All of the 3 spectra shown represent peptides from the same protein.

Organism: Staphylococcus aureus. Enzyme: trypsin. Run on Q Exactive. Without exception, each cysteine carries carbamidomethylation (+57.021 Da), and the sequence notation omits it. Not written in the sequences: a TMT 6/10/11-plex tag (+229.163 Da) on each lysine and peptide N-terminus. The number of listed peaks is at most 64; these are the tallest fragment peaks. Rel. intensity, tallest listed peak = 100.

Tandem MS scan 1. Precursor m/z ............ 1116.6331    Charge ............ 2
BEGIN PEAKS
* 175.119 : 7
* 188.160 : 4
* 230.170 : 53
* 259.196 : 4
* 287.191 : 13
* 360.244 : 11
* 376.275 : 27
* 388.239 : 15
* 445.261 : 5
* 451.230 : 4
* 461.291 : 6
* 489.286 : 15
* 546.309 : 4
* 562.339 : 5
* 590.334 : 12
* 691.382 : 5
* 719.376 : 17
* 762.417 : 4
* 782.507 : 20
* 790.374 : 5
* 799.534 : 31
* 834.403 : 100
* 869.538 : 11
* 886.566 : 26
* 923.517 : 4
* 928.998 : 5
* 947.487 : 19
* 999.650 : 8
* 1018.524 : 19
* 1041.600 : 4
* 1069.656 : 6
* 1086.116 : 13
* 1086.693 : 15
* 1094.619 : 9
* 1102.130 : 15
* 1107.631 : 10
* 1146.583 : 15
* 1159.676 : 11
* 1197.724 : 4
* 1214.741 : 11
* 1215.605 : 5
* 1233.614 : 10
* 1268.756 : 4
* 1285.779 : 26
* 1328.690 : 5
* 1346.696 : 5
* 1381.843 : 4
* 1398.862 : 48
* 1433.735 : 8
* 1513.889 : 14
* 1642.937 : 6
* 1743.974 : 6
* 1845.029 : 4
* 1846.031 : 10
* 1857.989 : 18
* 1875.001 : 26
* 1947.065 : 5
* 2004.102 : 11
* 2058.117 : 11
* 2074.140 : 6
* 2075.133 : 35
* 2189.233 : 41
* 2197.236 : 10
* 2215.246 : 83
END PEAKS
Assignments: 376.275 (y1); 799.534 (y5); 886.566 (y6); 999.650 (y7); 1214.741 (y9); 1285.779 (y10); 1398.862 (y11); 1513.889 (y12); 1642.937 (y13); 1743.974 (y14); 1845.029 (y15); 287.191 (b1); 388.239 (b2); 489.286 (b3); 590.334 (b4); 719.376 (b5); 834.403 (b6); 947.487 (b7); 1018.524 (b8); 1146.583 (b9); 1233.614 (b10); 1346.696 (b11); 1433.735 (b12); 928.998 (b16++); 782.507 (y5-NH3); 869.538 (y6-NH3); 1069.656 (y8-NH3); 1197.724 (y9-NH3); 1268.756 (y10-NH3); 1381.843 (y11-NH3); 1215.605 (b10-H2O); 1328.690 (b11-H2O); 259.196 (a1); 360.244 (a2); 461.291 (a3); 562.339 (a4); 691.382 (a5); 1107.631 (prec-H2O++); 230.170 (whole tag)
Interpretation: GTTTEDIAQSISPGLRK
Assignment confidence: 0.99
Could also be: none found

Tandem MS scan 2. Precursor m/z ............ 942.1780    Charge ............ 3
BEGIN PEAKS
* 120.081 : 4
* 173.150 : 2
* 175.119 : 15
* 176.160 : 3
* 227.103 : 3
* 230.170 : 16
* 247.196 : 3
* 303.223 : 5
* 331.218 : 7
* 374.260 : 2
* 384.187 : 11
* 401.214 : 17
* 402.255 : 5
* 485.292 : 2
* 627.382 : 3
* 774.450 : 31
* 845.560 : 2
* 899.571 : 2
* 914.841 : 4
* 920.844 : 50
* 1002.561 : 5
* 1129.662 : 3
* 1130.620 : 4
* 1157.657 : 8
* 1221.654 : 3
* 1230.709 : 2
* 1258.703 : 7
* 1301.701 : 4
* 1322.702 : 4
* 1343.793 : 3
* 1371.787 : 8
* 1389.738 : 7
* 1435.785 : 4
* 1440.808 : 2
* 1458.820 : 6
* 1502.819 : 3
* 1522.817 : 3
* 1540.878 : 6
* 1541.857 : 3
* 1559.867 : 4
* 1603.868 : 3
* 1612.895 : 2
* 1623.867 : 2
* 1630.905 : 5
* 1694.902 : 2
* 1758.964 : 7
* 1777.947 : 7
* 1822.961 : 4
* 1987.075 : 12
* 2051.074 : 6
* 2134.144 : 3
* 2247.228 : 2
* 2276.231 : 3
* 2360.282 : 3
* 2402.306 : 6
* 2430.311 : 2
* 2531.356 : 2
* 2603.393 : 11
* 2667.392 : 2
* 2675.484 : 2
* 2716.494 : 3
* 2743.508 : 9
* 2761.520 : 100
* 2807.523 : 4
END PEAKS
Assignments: 175.119 (y1); 401.214 (y3); 627.382 (y5); 774.450 (y6); 1002.561 (y8); 1130.620 (y9); 1389.738 (y12); 1502.819 (y13); 1603.868 (y14); 2276.231 (y18); 331.218 (b1); 402.255 (b2); 1221.654 (b7); 1322.702 (b8); 1435.785 (b9); 1522.817 (b10); 1623.867 (b11); 1694.902 (b12); 1822.961 (b13); 2051.074 (b15); 384.187 (y3-NH3); 2430.311 (y20-CH4SO); 485.292 (b3-CH4SO); 899.571 (b5-CH4SO); 1157.657 (b7-CH4SO); 1258.703 (b8-CH4SO); 1371.787 (b9-CH4SO); 1458.820 (b10-CH4SO); 1559.867 (b11-CH4SO); 1630.905 (b12-CH4SO); 1758.964 (b13-CH4SO); 1987.075 (b15-CH4SO); 2134.144 (b16-CH4SO); 2247.228 (b17-CH4SO); 303.223 (a1); 374.260 (a2); 920.844 (prec-CH4SO+++); 120.081 (imm(F)); 230.170 (whole tag)
Interpretation: TAM(+15.99)GKEETLSTAQLDFLLPER
Assignment confidence: 0.99
Could also be: none found

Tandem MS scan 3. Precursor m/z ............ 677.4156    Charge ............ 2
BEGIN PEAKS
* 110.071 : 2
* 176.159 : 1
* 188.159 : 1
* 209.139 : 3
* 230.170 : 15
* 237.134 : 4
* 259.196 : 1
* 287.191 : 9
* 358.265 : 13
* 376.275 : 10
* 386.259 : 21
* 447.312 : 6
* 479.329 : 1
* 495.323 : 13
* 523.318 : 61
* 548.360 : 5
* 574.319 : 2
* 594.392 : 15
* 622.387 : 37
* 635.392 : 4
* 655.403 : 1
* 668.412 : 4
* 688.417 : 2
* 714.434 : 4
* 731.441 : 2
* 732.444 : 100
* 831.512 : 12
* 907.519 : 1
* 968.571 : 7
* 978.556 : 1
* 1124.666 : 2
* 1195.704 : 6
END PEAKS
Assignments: 376.275 (y1); 447.312 (y2); 548.360 (y3); 635.392 (y4); 732.444 (y5); 831.512 (y6); 968.571 (y7); 287.191 (b1); 386.259 (b2); 523.318 (b3); 622.387 (b4); 907.519 (b7); 978.556 (b8); 714.434 (y5-H2O); 259.196 (a1); 358.265 (a2); 495.323 (a3); 594.392 (a4); 668.412 (prec-H2O++); 209.139 (internal VH-CO); 237.134 (internal VH); 110.071 (imm(H)); 230.170 (whole tag)
Interpretation: GVHVPSTAK
Assignment confidence: 0.99
Could also be: none found

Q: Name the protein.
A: Threonine--tRNA ligase (thrS, P67584).

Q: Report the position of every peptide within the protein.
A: GTTTEDIAQSISPGLRK (19-35), GVHVPSTAK (183-191), TAMGKEETLSTAQLDFLLPER (478-498).

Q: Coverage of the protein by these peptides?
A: 47 of its 645 residues (7%).